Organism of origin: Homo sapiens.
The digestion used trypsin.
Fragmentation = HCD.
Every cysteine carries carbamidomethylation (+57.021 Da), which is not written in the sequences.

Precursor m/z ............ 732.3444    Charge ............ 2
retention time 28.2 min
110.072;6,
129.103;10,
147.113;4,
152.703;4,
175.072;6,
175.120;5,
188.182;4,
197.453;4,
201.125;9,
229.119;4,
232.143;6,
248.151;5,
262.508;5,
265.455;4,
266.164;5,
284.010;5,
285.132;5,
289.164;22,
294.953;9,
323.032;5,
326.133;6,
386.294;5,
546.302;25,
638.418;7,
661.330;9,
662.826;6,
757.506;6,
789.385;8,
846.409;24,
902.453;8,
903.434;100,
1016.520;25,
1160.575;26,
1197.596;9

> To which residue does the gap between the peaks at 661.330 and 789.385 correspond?
That is a gap of 128.055, so it matches glutamine (Q) (residue mass 128.059).

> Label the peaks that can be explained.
{"y1+ +R": 175.120, "y2+ +G": 232.143, "y3+ +G": 289.164, "y6+ +SGI": 546.302, "y7+ +N(+0.98)": 661.330, "y8+ +Q": 789.385, "y9+ +G": 846.409, "y10+ +G": 903.434, "y11+ +L": 1016.520, "y13+ +GS": 1160.575, "b2+ +SS": 175.072, "int. SL": 201.125}

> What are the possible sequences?
SSEGSLGGQN(+0.98)SGIGGR
Probability correct: 0.98

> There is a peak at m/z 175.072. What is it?
The signal at m/z 175.072 corresponds to b2+, namely the first 2 residues (SS), charge 1+.

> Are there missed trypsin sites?
None were missed.

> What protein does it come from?
LIM domain-containing protein 1 (LIMD1, Q9UGP4), residues 239 to 254.

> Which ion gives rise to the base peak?
The ion observed at m/z 903.434 is y10+. It represents the last 10 residues (GGQNSGIGGR), charge 1+.